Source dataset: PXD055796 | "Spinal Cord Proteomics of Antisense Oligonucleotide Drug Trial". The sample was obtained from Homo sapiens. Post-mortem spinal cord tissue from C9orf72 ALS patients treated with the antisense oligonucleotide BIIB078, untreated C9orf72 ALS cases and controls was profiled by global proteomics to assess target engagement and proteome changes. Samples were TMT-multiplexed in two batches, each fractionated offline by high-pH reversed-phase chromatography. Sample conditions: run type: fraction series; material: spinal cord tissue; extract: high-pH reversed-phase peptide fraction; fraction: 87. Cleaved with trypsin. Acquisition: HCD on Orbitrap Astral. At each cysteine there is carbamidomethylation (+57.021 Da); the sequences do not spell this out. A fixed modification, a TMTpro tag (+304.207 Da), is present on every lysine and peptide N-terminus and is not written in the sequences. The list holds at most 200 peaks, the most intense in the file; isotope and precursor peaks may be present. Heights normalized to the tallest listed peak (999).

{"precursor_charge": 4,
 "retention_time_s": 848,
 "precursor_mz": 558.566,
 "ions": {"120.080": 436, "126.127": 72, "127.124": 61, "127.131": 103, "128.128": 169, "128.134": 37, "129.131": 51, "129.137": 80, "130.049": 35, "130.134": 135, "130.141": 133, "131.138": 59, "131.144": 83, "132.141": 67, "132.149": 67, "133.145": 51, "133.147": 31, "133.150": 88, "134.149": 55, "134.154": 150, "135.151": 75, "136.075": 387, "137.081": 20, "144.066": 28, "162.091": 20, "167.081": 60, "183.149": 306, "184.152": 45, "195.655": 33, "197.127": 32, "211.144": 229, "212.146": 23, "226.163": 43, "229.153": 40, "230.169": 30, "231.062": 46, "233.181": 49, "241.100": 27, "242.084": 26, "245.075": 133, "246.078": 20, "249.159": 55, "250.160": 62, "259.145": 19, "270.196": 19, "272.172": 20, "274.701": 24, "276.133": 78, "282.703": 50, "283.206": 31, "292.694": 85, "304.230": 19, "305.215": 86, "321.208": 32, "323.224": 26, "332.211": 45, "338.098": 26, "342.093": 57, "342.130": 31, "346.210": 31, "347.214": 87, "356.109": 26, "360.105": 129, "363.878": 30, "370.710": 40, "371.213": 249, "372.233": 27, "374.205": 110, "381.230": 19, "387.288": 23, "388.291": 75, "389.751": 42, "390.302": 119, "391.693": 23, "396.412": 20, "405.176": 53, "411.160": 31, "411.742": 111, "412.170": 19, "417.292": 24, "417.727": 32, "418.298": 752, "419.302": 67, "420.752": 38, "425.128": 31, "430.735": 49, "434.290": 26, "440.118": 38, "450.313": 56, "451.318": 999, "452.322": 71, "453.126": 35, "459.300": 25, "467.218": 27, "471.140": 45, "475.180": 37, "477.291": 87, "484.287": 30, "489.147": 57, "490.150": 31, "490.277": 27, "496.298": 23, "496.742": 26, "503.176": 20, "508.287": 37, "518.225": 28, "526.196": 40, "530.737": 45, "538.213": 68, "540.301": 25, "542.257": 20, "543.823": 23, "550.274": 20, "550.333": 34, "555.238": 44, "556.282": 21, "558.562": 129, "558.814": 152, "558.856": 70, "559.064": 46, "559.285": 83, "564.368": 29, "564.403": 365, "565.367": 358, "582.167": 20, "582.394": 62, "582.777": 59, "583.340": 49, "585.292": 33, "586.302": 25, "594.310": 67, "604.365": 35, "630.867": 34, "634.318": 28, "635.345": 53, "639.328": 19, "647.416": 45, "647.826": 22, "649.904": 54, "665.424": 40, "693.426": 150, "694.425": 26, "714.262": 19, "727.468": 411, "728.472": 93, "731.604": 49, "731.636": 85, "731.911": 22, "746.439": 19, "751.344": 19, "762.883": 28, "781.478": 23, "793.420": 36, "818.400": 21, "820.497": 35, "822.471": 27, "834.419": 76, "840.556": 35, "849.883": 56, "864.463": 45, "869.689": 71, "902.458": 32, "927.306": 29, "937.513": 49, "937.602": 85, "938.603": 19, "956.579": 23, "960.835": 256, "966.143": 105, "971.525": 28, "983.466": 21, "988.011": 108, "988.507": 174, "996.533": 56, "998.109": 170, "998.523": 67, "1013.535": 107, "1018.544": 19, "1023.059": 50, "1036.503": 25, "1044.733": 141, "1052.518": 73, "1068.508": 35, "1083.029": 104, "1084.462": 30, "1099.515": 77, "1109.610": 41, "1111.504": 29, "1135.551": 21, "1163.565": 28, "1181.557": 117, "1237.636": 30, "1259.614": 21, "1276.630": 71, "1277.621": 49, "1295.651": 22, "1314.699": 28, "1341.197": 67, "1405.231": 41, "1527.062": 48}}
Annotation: Imm-F at 120.08; tag reporter at 126.13; tag reporter at 127.12; tag reporter at 127.13; tag reporter at 128.13; tag reporter at 128.13; tag reporter at 129.13; tag reporter at 129.14; tag reporter at 130.13; tag reporter at 130.14; tag reporter at 131.14; tag reporter at 131.14; tag reporter at 132.14; tag reporter at 132.15; tag reporter at 133.15; tag reporter at 133.15; tag reporter at 133.15; tag reporter at 134.15; tag reporter at 134.15; tag reporter at 135.15; Imm-Y at 136.08; internal-IP-CO at 183.15; internal-IP-CO 13C at 184.15; internal-IP at 211.14; internal-IP 13C at 212.15; y1++ at 226.16; internal-DD at 231.06; internal-ED at 245.08; internal-ED 13C at 246.08; internal-FQ at 276.13; y2++ at 282.70; y2++ 13C at 283.21; whole tag at 305.22; internal-EDD-H2O at 342.09; internal-EDD at 360.11; internal-PLY at 374.21; a1 at 390.30; internal-FQE at 405.18; b1 at 418.30; b1 13C at 419.30; y1-NH3 at 434.29; y1 at 451.32; y1 13C at 452.32; internal-EDDE at 489.15; internal-EDDE 13C at 490.15; prec++++ at 558.56; prec++++ 13C at 558.81; prec++++ 13C2 at 559.06; y2 at 564.40; b2 at 565.37; a3 at 665.42; b3 at 693.43; b3 13C at 694.43; y3 at 727.47; y3 13C at 728.47; b4 at 822.47; y4 at 840.56; y5 at 937.60; y5 13C at 938.60; b6 at 1052.52; b7-H2O at 1163.57; b7 at 1181.56; b8-H2O at 1276.63
Putative peptide: LFQEDDEIPLYLK (very high, 99%)
Mods: only the fixed ones; Share of listed intensity explained: 57%; Bond coverage: 11 of 12; From protein: Cytochrome c oxidase subunit 7A2, mitochondrial (COX7A2, P14406); Taxon: Homo sapiens; Precursor neutral mass: 2230.235 Da; Order taken from the database: none